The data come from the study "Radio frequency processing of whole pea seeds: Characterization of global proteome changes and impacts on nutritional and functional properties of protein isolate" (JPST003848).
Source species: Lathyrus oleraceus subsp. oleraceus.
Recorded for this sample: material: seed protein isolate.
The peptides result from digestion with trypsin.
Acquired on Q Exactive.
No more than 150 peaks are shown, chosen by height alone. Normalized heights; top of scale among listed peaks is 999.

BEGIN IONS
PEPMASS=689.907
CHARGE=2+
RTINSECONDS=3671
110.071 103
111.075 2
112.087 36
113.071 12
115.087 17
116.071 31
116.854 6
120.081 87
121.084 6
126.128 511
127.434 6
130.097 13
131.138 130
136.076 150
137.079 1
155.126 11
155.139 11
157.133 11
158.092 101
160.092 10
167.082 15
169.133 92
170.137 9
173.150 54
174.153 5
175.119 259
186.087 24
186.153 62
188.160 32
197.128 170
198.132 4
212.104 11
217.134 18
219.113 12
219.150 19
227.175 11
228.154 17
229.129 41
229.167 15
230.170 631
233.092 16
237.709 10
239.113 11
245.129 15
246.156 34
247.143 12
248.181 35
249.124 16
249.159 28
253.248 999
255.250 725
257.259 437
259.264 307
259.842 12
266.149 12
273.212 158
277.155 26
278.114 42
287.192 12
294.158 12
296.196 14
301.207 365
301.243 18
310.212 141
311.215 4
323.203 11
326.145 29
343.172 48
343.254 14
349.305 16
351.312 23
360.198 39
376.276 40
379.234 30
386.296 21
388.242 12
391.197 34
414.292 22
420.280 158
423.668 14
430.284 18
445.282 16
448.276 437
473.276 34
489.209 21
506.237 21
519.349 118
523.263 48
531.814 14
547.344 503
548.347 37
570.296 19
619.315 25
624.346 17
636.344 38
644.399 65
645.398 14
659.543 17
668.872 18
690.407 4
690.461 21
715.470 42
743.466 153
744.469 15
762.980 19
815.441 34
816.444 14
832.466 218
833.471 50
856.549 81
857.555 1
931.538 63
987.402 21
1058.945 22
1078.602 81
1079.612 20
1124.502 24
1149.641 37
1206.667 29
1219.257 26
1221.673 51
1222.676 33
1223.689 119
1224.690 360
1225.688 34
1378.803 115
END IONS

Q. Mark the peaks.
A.
175.119: y(1)
246.156: y(2)
360.198: y(3)
523.263: y(4)
636.344: y(5)
832.466: y(7)
931.538: y(8)
1078.602: y(9)
301.207: b(1)
448.276: b(2)
547.344: b(3)
644.399: b(4)
743.466: b(5)
856.549: b(6)
158.092: y(1)-NH3
229.129: y(2)-NH3
343.172: y(3)-NH3
506.237: y(4)-NH3
619.315: y(5)-NH3
815.441: y(7)-NH3
273.212: a(1)
420.280: a(2)
519.349: a(3)
715.470: a(5)
1378.803: precursor
296.196: int. VPV
310.212: int. PVL
391.197: int. LYN
473.276: int. PVLY
112.087: immonium R-NH3
120.081: immonium F
136.076: immonium Y
230.170: cleaved tag
126.128: reporter ion
131.138: reporter ion
121.084: immonium F+i
137.079: immonium Y+i
311.215: int. PVL+i
548.347: b(3)+i
645.398: b(4)+i
744.469: b(5)+i
816.444: y(7)-NH3+i
833.471: y(7)+i
857.555: b(6)+i
1079.612: y(9)+i

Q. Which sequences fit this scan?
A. [+229.1629]-AFVPVLYNAR, 0.99